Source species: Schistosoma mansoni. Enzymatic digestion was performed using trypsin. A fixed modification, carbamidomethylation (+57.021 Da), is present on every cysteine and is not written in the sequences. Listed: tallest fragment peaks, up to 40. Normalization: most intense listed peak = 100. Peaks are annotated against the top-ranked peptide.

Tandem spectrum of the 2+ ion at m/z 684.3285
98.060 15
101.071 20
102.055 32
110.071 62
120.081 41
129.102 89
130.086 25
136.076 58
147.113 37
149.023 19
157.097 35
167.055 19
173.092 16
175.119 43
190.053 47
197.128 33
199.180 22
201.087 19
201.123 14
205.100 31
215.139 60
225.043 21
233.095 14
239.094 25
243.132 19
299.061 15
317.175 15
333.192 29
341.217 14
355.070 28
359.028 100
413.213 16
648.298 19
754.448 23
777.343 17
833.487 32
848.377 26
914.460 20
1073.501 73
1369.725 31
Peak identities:
m/z 147.11: y_1 +K
m/z 413.21: y_3 +HE
m/z 833.49: y_7
m/z 190.05: b_1 +(+42.01)-M(+15.99)
m/z 129.10: y_1-H2O
m/z 130.09: y_1-NH3
m/z 102.06: immonium E
m/z 110.07: immonium H
Top hit: (+42.01)-M(+15.99)ESEPPIIHEK (90%)
PTMs: acetylation on the N-terminus and oxidation on M1
Elemental formula: C59H94N14O21S
Calculated mass: 1366.6439 Da
Precursor mass error: -1.0 ppm
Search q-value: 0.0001
Order not fixed by the main ion series: E2-E4, P5-I8, H9-E10